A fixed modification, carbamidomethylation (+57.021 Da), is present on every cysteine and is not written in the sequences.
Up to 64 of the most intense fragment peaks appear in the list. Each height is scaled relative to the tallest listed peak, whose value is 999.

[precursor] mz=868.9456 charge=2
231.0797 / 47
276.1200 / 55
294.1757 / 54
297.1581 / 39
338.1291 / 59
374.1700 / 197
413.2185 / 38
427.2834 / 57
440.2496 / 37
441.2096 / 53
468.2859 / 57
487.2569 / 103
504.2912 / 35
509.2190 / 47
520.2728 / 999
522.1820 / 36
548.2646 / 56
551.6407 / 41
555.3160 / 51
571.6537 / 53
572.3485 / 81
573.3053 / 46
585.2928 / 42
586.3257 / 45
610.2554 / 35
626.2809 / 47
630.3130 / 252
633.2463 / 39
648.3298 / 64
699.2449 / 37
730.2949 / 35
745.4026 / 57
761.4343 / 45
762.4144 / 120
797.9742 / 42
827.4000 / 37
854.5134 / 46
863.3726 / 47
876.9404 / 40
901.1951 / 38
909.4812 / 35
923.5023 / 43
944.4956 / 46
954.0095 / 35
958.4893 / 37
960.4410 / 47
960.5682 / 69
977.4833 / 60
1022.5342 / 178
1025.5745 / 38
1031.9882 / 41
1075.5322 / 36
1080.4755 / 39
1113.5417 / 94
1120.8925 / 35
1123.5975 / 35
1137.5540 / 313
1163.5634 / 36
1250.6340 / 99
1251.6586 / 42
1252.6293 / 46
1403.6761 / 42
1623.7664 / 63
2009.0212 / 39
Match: LMELLDNFLQPEFK
Estimated confidence: secure
Chemical formula: C81H125N17O23S
Precursor mass error: -5.1 ppm
Bonds covered: 7 of 13
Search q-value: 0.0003
Measured neutral mass: 1735.877 Da
Order taken from the database: L1-E3, N7-L9, P11-E12, F13-K14
Explained peaks: 294.18 [y2]; 374.17 [b3]; 487.26 [b4]; 520.27 [y4]; 630.31 [y5-H2O]; 648.33 [y5]; 1022.53 [y8]; 1137.55 [y9]; 1250.63 [y10]

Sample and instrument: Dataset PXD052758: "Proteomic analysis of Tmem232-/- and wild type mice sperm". Species of origin: Mus musculus. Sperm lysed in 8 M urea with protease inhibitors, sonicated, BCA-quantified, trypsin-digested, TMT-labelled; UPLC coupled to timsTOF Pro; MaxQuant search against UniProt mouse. The sample: material: sperm from caudal epididymis; time: 8 weeks old; multiplexed genotypes: Tmem232 knockout and wild type. Digestion: trypsin. Measured on timsTOF Pro. Where isotope peaks gave a fragment's charge, it was converted to its singly charged m/z.